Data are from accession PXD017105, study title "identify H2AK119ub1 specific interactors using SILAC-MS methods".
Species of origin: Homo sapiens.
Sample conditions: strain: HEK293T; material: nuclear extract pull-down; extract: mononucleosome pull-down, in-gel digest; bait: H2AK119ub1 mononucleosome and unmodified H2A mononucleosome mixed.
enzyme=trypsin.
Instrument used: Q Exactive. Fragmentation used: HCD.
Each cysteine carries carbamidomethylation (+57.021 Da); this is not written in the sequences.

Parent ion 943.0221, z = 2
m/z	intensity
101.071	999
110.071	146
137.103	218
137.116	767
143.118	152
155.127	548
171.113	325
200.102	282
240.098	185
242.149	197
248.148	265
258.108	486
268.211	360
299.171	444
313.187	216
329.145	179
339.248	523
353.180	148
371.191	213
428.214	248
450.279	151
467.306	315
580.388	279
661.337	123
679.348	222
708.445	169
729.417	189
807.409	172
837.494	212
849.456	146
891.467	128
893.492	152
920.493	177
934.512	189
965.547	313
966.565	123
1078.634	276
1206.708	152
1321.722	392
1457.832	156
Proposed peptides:
  VAQEK[+8.0142]DQLQEQLQALK[+8.0142] 0.99
Modifications: a heavy SILAC label on K5 and a heavy SILAC label on K16 | Formula: C68[13C]12H137N19[15N]4O28 | Mass error: +0.5 ppm | Explained intensity: 91% | Bonds covered: 15 of 15 | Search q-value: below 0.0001 | Protein's organism: Homo sapiens
Peak assignments:
101.071 → imm. Q
137.116 → y1-H2O
143.118 → a2
155.127 → y1
171.113 → b2
200.102 → int. AQ
240.098 → int. QE-H2O
242.149 → int. QL
258.108 → int. QE
268.211 → y2
299.171 → b3
313.187 → int. LQA
329.145 → int. AQE
339.248 → y3
353.180 → int. LQE-H2O
371.191 → int. LQE
428.214 → b4
450.279 → y4-NH3
467.306 → y4
580.388 → y5
661.337 → b6-H2O
679.348 → b6
708.445 → y6
729.417 → y12^2
807.409 → b7
837.494 → y7
849.456 → y14-NH3^2
893.492 → y15^2
920.493 → b8
934.512 → parent-NH3^2
965.547 → y8
1078.634 → y9
1321.722 → y11
1457.832 → y12